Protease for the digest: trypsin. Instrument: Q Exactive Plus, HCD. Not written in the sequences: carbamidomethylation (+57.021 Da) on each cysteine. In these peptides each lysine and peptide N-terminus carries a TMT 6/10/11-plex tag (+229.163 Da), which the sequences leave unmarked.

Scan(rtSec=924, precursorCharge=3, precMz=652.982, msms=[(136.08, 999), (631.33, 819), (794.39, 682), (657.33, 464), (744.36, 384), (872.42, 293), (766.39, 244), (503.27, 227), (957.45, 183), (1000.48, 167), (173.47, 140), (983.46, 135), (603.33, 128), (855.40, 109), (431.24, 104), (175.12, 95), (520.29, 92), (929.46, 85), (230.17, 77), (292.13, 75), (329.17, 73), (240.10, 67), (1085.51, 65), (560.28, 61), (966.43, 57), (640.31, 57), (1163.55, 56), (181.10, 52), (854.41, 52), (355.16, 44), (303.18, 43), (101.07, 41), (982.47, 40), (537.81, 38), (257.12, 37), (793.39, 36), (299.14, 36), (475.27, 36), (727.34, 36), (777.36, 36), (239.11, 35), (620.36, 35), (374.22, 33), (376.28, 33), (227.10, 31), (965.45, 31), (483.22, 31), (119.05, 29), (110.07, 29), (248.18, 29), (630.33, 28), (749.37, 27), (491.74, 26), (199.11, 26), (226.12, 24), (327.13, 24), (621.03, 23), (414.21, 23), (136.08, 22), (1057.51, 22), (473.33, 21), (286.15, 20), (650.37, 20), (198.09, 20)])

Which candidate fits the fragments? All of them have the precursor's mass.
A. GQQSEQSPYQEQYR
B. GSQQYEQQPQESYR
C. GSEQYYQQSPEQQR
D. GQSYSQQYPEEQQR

Option: C; peptide: GSEQYYQQSPEQQR.

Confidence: 0.99
Explained peaks: 175.12 is y1 +R | 303.18 is y2 +Q | 431.24 is y3 +Q | 560.28 is y4 +E | 657.33 is y5 +P | 329.17 is y5++ | 744.36 is y6 +S | 872.42 is y7 +Q | 1000.48 is y8 +Q | 1163.55 is y9 +Y | 374.22 is b2 +GS | 503.27 is b3 +E | 631.33 is b4 +Q | 794.39 is b5 +Y | 957.45 is b6 +Y | 1085.51 is b7 +Q | 286.15 is y2-NH3 | 414.21 is y3-NH3 | 640.31 is y5-NH3 | 727.34 is y6-NH3 | 854.41 is y7-H2O | 855.40 is y7-NH3 | 982.47 is y8-H2O | 983.46 is y8-NH3 | 491.74 is y8-H2O++ | 777.36 is b5-NH3 | 475.27 is a3 | 603.33 is a4 | 766.39 is a5 | 929.46 is a6 | 1057.51 is a7 | 199.11 is int. PE-CO | 227.10 is int. PE | 257.12 is int. QQ | 292.13 is int. QY | 355.16 is int. PEQ | 483.22 is int. PEQQ | 101.07 is imm Q | 136.08 is imm Y | 230.17 is intact tag